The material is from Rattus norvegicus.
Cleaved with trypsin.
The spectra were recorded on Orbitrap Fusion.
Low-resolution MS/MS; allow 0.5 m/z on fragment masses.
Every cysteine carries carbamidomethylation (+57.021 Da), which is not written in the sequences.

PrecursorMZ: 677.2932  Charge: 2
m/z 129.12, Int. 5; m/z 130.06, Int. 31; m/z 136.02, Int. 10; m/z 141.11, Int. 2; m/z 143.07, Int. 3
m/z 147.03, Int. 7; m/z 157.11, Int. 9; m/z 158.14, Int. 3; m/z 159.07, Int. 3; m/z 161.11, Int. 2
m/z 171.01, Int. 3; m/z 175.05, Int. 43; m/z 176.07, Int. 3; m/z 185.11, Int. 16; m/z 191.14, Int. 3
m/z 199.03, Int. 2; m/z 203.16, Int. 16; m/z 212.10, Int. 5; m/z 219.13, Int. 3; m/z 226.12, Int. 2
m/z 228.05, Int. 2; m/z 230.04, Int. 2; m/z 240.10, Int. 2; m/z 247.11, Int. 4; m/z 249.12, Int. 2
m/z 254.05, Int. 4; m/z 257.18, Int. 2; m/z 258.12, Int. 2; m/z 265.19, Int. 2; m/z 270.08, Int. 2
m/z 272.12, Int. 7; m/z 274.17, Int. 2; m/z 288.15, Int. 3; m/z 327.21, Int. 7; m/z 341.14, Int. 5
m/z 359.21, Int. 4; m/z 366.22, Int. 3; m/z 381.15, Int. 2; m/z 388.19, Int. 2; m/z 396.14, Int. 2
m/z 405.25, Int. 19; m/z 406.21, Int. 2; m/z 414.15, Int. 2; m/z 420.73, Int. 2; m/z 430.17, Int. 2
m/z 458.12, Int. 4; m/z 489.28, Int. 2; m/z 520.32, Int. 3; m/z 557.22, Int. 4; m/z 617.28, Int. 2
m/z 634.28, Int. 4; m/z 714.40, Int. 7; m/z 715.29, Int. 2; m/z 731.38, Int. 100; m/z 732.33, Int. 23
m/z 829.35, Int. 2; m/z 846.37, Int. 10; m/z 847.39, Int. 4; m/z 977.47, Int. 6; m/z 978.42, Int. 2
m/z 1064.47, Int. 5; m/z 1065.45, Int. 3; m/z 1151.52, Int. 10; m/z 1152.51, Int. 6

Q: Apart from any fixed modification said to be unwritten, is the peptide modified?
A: None to report.

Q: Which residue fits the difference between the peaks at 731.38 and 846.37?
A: Measured gap 114.99 versus residue mass 115.03: a match to aspartate (D).

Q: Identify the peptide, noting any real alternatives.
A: TTSSMDPNDMVR (confidence 99%)

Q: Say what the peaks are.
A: 274.17 [y2], 405.25 [y3], 520.32 [y4], 634.28 [y5], 731.38 [y6], 366.22 [y6++], 846.37 [y7], 977.47 [y8], 1064.47 [y9], 1151.52 [y10], 203.16 [b2], 157.11 [y1-H2O], 257.18 [y2-NH3], 714.40 [y6-NH3], 185.11 [b2-H2O], 272.12 [b3-H2O], 359.21 [b4-H2O], 175.05 [y1 or a2], 406.21 [y3 M+1], 715.29 [y6-NH3 M+1], 732.33 [y6 M+1], 847.39 [y7 M+1], 978.42 [y8 M+1], 1065.45 [y9 M+1], 1152.51 [y10 M+1]

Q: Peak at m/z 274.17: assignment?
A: Identity of m/z 274.17: y2 - the last 2 residues (VR), charge 1+.

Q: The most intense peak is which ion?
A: m/z 731.38 is identified as y6, representing the last 6 residues (PNDMVR), charge 1+.